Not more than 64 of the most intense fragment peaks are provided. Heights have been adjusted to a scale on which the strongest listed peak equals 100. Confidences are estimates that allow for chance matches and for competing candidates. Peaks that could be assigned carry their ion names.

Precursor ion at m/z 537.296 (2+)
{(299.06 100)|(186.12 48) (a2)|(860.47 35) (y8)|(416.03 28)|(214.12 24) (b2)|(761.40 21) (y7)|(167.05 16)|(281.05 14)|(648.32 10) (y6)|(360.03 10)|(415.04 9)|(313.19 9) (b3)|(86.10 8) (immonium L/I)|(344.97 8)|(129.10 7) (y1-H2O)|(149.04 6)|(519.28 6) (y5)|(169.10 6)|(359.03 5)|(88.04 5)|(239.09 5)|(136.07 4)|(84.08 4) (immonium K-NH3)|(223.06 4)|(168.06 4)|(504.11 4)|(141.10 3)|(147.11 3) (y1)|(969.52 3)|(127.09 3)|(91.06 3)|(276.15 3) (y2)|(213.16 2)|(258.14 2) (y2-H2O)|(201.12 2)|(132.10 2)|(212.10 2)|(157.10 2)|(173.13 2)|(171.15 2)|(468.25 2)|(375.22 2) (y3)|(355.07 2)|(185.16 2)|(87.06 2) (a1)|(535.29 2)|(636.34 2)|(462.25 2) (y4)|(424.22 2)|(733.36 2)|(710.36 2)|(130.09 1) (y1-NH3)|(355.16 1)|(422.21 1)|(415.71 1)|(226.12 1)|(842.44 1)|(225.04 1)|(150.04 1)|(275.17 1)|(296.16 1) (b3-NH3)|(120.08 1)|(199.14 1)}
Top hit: NVVLEGSVEK
Certainty: secure, 99%
Formula: C46H80N12O17; Calculated monoisotopic mass: 1072.5764 Da; Explained intensity: 40%; Bond coverage: 8 of 9; Observed mass: 1072.577 Da; Residues the ladder does not order: N1-V2

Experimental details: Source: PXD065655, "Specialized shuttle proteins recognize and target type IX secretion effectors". The sample analysed here came from Flavobacterium johnsoniae. The proteins were cleaved with trypsin. MS used: Q Exactive Plus. Fragments with a clear isotope pattern were recalculated as singly charged ions.